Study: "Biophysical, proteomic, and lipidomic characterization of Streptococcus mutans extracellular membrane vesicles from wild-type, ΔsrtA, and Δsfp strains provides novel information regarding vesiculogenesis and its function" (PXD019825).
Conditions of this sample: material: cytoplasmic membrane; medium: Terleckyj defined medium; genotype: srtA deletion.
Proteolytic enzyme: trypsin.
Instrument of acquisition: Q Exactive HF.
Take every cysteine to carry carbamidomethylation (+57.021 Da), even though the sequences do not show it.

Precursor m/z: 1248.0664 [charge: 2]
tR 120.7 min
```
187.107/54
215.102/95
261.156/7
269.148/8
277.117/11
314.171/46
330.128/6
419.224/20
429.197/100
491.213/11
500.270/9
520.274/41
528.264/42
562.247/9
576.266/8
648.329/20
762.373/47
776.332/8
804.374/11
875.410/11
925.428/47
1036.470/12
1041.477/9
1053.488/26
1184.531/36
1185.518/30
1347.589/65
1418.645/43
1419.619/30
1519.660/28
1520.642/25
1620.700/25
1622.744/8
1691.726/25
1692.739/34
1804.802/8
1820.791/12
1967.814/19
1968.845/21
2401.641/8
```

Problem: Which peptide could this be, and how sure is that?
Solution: DVVDVFEATTAYMQYNQTGTNK - probable

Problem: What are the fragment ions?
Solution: 261.156 is y2 +NK | 419.224 is y4 +GT | 520.274 is y5 +T | 648.329 is y6 +Q | 762.373 is y7 +N | 925.428 is y8 +Y | 1053.488 is y9 +Q | 1184.531 is y10 +M | 1347.589 is y11 +Y | 1418.645 is y12 +A | 1519.660 is y13 +T | 1820.791 is y16 +EAT | 215.102 is b2 +DV | 314.171 is b3 +V | 429.197 is b4 +D | 528.264 is b5 +V | 804.374 is b7 +FE | 875.410 is b8 +A | 1036.470 is y9-NH3 | 187.107 is a2 | 500.270 is a5 | 277.117 is internal FE | 491.213 is internal DVFE

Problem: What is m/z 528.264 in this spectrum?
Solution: The ion at m/z 528.264 is b5, corresponding to the first 5 residues (DVVDV), charge 1+.

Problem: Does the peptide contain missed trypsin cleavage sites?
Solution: Missed sites: 0.

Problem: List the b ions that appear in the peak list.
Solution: b2, b3, b4, b5, b7 and b8.

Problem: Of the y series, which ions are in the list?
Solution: y2, y4, y5, y6, y7, y8, y9, y10, y11, y12, y13 and y16.